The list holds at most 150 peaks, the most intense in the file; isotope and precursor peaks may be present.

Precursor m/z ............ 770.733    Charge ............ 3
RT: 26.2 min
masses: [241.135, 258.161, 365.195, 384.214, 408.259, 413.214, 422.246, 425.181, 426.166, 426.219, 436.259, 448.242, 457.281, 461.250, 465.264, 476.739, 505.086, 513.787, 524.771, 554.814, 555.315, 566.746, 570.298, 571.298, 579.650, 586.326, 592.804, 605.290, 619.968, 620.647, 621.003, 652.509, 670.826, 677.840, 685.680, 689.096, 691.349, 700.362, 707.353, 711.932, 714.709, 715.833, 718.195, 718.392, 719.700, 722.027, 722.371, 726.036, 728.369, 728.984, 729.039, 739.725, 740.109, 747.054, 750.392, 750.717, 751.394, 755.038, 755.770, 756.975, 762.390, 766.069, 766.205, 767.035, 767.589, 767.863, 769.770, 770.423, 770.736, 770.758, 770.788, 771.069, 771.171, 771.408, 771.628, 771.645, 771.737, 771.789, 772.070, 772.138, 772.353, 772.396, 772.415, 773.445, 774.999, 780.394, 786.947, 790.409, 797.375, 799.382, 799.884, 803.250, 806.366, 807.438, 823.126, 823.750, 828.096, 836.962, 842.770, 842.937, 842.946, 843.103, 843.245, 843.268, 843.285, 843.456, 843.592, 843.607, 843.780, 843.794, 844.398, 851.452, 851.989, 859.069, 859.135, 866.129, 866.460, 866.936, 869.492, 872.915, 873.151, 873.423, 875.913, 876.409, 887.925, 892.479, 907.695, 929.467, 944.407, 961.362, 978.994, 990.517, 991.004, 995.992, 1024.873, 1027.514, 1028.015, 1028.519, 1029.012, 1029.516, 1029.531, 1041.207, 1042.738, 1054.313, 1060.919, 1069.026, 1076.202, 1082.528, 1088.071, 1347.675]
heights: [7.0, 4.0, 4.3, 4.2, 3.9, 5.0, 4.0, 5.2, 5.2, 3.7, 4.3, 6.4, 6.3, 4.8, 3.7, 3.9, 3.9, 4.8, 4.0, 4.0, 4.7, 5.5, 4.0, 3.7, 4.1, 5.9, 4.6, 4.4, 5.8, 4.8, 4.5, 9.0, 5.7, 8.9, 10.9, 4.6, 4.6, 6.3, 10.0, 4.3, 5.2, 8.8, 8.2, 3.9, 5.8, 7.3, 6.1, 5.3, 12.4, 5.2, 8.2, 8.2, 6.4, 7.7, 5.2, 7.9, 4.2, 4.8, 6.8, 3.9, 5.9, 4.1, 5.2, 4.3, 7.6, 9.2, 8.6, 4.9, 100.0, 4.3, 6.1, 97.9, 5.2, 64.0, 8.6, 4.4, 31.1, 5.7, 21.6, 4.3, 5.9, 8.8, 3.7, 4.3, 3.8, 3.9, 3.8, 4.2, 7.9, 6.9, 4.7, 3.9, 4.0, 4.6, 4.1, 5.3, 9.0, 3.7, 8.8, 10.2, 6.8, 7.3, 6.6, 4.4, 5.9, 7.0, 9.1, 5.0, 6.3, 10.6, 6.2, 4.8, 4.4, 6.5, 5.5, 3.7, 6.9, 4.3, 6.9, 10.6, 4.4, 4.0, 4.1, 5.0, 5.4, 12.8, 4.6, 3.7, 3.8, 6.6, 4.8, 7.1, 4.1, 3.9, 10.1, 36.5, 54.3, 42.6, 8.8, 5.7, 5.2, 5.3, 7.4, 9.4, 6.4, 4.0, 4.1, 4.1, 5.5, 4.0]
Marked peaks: p³⁺ = 770.736 | p³⁺ M+1 = 771.069 | p³⁺ M+2 = 771.408 | y19²⁺ M+1 = 1028.015 | y19²⁺ M+2 = 1028.519 | y19²⁺ = 1027.514 | p³⁺ M+3 = 771.737 | y9 = 892.479 | y16²⁺ = 872.915 | y13²⁺ = 677.840 | y19²⁺ M+3 = 1029.012 | y15²⁺ = 799.382 | y18²⁺ = 978.994 | y15²⁺ M+1 = 799.884 | b10²⁺ = 592.804 | b15²⁺ = 866.936 | b4-NH3 = 436.259 | y20-H2O²⁺ = 1082.528 | y16²⁺ M+1 = 873.423 | b11 = 1347.675 | b18-NH3²⁺ = 995.992 | y17²⁺ = 929.467
Call: KQPVIFENPMYAAKDSTSKVG, 90%
Intensity explained: 41% | Cleavages seen: 10 of 20 | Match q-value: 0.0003 | Source protein: Low-density lipoprotein receptor-related protein 2 (Lrp2, A2ARV4) | Residues whose order the peaks leave open: K1-Q2, E7-N8, P9-M10, A13-D15, S16-G21

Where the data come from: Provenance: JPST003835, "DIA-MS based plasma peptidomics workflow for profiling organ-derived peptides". The sample analysed here came from Mus musculus. Experimental condition: material: kidney; extract: endogenous peptide extract. No protease step here; the peptides were measured undigested. Mass spectrometer: timsTOF HT.